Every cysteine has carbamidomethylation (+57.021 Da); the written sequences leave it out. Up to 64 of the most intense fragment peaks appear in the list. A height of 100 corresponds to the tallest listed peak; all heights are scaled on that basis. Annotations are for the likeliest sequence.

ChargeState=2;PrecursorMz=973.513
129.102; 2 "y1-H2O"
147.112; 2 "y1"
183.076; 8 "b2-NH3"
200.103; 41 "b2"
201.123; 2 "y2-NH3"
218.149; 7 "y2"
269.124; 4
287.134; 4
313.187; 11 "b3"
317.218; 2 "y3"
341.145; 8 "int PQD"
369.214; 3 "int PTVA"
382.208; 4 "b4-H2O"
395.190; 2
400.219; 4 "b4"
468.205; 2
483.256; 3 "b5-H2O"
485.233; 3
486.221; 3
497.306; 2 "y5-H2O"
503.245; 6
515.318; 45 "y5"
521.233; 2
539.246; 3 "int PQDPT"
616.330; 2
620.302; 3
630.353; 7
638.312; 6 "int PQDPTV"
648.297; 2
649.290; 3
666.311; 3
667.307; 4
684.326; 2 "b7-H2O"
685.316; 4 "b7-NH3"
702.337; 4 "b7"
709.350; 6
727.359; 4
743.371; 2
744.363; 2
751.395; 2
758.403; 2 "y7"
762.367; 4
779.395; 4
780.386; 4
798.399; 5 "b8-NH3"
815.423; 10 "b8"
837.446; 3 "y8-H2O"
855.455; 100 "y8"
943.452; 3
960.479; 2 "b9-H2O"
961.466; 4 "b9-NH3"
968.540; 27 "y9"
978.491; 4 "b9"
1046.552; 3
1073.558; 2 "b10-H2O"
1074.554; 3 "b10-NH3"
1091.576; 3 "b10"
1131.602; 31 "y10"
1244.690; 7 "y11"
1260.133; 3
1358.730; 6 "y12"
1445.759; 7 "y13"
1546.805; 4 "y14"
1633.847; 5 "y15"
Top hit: AQISTSNLYLPQDPTVAK
Probability: 0.99
PTMs: none | Molecular formula: C86H140N22O29 | Calculated mass: 1945.0157 Da | Intensity explained: 82% | Organism: Homo sapiens

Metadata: Biological source: Homo sapiens. Method used for fragmentation: HCD.